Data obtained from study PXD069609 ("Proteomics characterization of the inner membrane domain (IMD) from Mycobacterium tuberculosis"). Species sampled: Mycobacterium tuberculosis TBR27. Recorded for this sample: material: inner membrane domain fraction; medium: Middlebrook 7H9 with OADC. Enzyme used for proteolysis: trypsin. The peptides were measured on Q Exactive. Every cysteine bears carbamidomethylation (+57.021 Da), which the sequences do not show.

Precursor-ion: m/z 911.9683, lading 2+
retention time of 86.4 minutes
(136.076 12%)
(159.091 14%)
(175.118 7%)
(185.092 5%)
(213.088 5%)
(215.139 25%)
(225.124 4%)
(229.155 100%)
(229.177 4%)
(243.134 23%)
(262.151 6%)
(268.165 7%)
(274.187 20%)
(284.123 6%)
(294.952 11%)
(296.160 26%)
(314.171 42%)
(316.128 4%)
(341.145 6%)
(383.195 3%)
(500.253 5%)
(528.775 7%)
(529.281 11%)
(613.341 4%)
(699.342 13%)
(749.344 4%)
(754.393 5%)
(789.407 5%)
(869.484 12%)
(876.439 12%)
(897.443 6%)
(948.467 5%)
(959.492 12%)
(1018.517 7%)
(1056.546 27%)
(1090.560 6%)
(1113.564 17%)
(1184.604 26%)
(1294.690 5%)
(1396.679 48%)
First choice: EIALPDAGPPLWAMWR - 99%
Mods: none
Theoretical neutral mass: 1821.9236 Da
Precursor error: -0.9 ppm
Bonds covered: 8 of 15
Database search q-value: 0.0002
Interpreted peaks:
mz,ion
159.09,imm(W)
175.12,y1+
185.09,internal PD-CO
213.09,internal PD
215.14,a2+
225.12,b2-H2O+
243.13,b2+
284.12,internal PDA
296.16,b3-H2O+
314.17,b3+
341.15,internal PDAG
528.78,y8++
959.49,y7+
1056.55,y8+
1113.56,y9+
1184.60,y10+
1396.68,y12+